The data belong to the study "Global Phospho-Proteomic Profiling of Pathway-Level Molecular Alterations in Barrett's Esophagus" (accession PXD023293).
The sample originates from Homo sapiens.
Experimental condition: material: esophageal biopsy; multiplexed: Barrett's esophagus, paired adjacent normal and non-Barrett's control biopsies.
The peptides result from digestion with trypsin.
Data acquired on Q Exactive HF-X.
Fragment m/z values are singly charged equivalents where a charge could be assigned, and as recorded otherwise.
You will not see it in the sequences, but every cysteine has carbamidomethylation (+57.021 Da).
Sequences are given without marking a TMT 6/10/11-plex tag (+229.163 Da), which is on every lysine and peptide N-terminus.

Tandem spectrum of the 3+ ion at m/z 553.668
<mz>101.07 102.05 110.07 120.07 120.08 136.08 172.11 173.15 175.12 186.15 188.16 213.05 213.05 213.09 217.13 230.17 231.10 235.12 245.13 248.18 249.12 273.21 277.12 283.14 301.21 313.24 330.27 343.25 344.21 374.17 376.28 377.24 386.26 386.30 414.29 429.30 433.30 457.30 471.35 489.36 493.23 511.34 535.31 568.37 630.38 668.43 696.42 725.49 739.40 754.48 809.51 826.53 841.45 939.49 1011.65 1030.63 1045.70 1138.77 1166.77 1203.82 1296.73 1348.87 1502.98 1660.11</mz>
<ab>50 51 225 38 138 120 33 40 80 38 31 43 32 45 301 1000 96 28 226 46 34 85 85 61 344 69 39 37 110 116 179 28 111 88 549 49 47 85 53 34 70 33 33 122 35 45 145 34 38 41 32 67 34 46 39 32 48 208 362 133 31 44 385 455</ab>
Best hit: ALPGQLKPFET
Match probability: 99%
Chemical formula: C72[13C]8H129N15[15N]2O20 | Explained intensity: 49% | Backbone bonds with an ion: 8 of 10 | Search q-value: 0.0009 | Protein: Glutathione S-transferase P (GSTP1, P09211) | Protein positions: 122-132 | Organism: Homo sapiens | Observed mass: 1657.982 Da | Cleavage: one end was not made by the enzyme | Order not shown by the fragments: P8-E10
Fragment annotation: 101.07 [imm(Q)]; 102.05 [y1-H2O+]; 120.07 [y1+]; 120.08 [imm(F)]; 230.17 [cleaved tag]; 231.10 [y2-H2O+]; 273.21 [a1+]; 283.14 [PGQ internal]; 301.21 [b1+]; 374.17 [PFE internal]; 386.30 [a2+]; 414.29 [b2+]; 493.23 [y4+]; 511.34 [b3+]; 568.37 [b4+]; 668.43 [a5+]; 696.42 [b5+]; 809.51 [b6+]; 1138.77 [a7+]; 1166.77 [b7+]